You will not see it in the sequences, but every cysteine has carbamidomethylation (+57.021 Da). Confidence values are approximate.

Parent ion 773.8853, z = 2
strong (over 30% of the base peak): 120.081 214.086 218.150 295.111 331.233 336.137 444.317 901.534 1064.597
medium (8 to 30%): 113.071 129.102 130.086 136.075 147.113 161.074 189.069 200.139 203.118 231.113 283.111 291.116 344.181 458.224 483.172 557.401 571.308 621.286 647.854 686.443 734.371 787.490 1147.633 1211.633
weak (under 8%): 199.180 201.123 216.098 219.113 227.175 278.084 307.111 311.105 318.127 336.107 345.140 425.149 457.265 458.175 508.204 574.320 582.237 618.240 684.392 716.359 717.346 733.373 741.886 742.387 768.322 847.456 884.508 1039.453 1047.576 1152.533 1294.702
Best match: GMFM(ox)YNTEILIAK (secure, 99%)
Modifications: oxidation on M4
Formula: C70H111N15O20S2
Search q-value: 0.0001
Protein match: DUF1911 domain-containing protein (Cthe_2839, A3DJA9)
Neutral mass: 1545.756 Da
Order not shown by the fragments: G1-M2
Peak annotations:
| m/z | ion |
|---|---|
| 120.081 | immonium F |
| 129.102 | y1-H2O |
| 130.086 | y1-NH3 |
| 136.075 | immonium Y |
| 147.113 | y1 |
| 161.074 | a2 |
| 189.069 | b2 |
| 199.180 | internal IL-CO |
| 200.139 | y2-H2O |
| 201.123 | y2-NH3 |
| 216.098 | internal NT |
| 218.150 | y2 |
| 227.175 | internal IL |
| 283.111 | internal M(ox)Y-CO |
| 295.111 | internal FM(ox) |
| 311.105 | internal M(ox)Y |
| 318.127 | b3-H2O |
| 331.233 | y3 |
| 336.137 | b3 |
| 344.181 | internal TEI |
| 345.140 | internal NTE |
| 425.149 | internal M(ox)YN |
| 444.317 | y4 |
| 457.265 | internal TEIL |
| 458.175 | internal FM(ox)Y |
| 458.224 | internal NTEI |
| 483.172 | b4 |
| 508.204 | internal YNTE |
| 557.401 | y5 |
| 582.237 | b5-CH4SO |
| 686.443 | y6 |
| 741.886 | parent-CH4SO++ |
| 742.387 | parent-CH4SO++ isotope |
| 787.490 | y7 |
| 884.508 | y8-NH3 |
| 901.534 | y8 |
| 1039.453 | b9-CH4SO |
| 1047.576 | y9-NH3 |
| 1064.597 | y9 |
| 1147.633 | y10-CH4SO |
| 1152.533 | b10-CH4SO |
| 1211.633 | y10 |
| 1294.702 | y11-CH4SO |

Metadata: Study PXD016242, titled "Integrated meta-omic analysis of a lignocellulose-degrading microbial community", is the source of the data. The sample: organism: SEM1b microbial consortium (Ruminiclostridium thermocellum, Coprothermobacter proteolyticus, Methanothermobacter thermautotrophicus and others); material: cells from culture; medium: spruce cellulose medium; time: 18 h. The digest was prepared with trypsin. Instrument used: Q Exactive. Fragmentation used: HCD.